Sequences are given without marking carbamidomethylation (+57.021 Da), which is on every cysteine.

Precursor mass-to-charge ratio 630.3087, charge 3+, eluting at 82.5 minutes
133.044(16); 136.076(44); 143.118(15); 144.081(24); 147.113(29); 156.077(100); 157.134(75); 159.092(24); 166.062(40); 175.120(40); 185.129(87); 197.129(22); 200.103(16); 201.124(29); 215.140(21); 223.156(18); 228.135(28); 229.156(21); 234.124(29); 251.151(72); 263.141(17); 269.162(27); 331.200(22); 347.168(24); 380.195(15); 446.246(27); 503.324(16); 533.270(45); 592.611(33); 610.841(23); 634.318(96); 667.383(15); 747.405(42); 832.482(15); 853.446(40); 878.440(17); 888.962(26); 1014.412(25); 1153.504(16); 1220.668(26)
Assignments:
- 634.318: y6
- 251.151: b2
- 533.270: y5
- 747.405: y7
- 175.120: y1
- 592.611: y15³⁺
- 347.168: y3
- 223.156: a2
- 878.440: y8
- 133.044: Imm-C(cam)
- 1153.504: y10
- 380.195: b3
Rank 1: IHEDKLCDMLTSVGDR
Conf.: 99%
Modifications: only the fixed ones
Error: +11.8 ppm
Intensity explained: 33%
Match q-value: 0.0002
Order not fixed by the main ion series: D4-L6, C7-D8, S12-V13, G14-D15

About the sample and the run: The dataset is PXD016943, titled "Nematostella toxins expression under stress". Sample from Nematostella vectensis. Digest: trypsin. MS/MS on Q Exactive, fragmentation by HCD.